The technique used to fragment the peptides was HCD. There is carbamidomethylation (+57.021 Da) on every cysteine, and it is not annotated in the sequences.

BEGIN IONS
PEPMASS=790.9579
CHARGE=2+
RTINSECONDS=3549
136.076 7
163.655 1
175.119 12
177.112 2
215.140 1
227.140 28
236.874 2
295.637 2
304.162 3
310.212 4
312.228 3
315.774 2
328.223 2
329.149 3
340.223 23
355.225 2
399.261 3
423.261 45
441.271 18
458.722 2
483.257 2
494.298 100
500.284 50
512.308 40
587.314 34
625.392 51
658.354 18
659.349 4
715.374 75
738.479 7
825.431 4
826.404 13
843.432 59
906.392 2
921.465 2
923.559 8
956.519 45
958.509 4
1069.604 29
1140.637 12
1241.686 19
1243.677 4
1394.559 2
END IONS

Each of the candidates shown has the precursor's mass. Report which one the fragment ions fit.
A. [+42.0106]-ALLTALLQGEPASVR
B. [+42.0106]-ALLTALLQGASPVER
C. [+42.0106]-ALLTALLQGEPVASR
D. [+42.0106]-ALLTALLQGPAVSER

Candidate B. The b and y ions that match come to 15 for A, 18 for B, 15 for C and 16 for D.

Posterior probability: 99%
Peak annotations: 494.298 [b5-H2O], 715.374 [y7], 843.432 [y8], 625.392 [b6], 500.284 [y4], 423.261 [b4-H2O], 956.519 [y9], 512.308 [b5], 587.314 [y5], 1069.604 [y10], 227.140 [b2], 340.223 [b3], 1241.686 [y12], 441.271 [b4], 658.354 [y6], 826.404 [y8-NH3], 1140.637 [y11], 175.119 [y1], 923.559 [b9], 738.479 [b7], 310.212 [internal LLT-H2O], 312.228 [a3], 399.261 [internal LLTA], 304.162 [y2], 483.257 [y4-NH3], 328.223 [internal LLT], 215.140 [internal LT]